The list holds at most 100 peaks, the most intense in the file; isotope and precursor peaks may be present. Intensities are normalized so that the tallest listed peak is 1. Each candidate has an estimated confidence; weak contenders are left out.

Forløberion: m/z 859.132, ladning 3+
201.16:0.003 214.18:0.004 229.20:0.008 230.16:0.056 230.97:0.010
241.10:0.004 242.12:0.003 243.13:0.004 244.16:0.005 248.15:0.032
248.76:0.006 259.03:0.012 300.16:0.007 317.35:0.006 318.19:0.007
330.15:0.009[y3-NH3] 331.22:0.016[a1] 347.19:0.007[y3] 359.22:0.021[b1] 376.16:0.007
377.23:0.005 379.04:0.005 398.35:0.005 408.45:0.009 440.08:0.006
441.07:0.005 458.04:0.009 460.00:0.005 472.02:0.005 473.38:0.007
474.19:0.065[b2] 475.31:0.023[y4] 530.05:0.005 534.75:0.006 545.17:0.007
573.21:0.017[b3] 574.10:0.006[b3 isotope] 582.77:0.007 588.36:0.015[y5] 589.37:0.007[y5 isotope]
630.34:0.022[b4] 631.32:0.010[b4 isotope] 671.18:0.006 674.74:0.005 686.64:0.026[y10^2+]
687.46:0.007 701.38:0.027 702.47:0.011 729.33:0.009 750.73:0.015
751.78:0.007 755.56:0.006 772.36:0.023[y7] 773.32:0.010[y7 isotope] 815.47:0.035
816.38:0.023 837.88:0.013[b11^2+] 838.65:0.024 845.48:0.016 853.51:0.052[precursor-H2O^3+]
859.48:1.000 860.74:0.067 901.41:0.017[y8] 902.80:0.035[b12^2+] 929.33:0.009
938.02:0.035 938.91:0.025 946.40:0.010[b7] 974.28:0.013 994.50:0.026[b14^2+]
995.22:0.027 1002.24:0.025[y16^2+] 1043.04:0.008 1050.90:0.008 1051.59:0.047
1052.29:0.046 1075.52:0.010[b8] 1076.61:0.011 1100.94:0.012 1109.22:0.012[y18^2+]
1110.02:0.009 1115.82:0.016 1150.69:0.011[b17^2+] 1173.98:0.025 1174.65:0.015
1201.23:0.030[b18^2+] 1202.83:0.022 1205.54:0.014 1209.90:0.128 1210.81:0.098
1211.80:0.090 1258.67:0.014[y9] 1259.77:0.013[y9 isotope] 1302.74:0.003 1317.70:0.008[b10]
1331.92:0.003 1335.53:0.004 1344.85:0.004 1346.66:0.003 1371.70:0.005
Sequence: [TMT6plex]-EDVGANMEEIK[TMT6plex]EALIQATR
How sure: 0.99
Calculated mass: 2574.3729 Da
Share of listed intensity explained: 20%
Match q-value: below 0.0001
Species: Mus musculus
Order not fixed by the main ion series: A5-M7, A13-L14

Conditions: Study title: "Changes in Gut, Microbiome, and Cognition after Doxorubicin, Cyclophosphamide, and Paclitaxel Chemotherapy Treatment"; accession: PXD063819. Derived from Mus musculus. The proteins were cleaved with trypsin. Tandem mass spectra were obtained on Orbitrap Eclipse. Expect fragment mass errors of up to 0.5 m/z.